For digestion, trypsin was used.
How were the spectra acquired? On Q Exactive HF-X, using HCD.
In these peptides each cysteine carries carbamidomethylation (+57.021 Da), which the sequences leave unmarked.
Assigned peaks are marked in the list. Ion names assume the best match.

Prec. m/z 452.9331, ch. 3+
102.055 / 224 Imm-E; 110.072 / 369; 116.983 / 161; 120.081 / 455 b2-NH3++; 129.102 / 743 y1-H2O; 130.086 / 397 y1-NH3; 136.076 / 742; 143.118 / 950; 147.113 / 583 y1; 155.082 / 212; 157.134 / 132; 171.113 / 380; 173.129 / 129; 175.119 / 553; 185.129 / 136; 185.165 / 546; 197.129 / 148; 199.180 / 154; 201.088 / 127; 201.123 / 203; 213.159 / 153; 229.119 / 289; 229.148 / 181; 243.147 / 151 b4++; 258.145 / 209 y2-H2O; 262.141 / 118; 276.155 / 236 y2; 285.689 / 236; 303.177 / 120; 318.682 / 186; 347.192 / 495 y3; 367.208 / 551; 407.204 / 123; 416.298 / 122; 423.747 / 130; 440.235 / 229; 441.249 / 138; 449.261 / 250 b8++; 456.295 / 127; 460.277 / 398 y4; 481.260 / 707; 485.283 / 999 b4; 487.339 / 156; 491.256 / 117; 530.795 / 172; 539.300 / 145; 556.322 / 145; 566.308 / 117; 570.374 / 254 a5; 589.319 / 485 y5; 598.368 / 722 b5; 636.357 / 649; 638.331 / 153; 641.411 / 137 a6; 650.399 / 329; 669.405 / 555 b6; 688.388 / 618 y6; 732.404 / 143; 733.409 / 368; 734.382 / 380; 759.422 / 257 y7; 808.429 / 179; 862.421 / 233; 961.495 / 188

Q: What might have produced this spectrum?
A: VRTQLAVEIAEK 99%

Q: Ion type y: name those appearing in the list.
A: y1, y2, y3, y4, y5, y6 and y7.

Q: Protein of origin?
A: Uncharacterized protein (Esi_0011_0154, D8LCQ4), residues 367 to 378.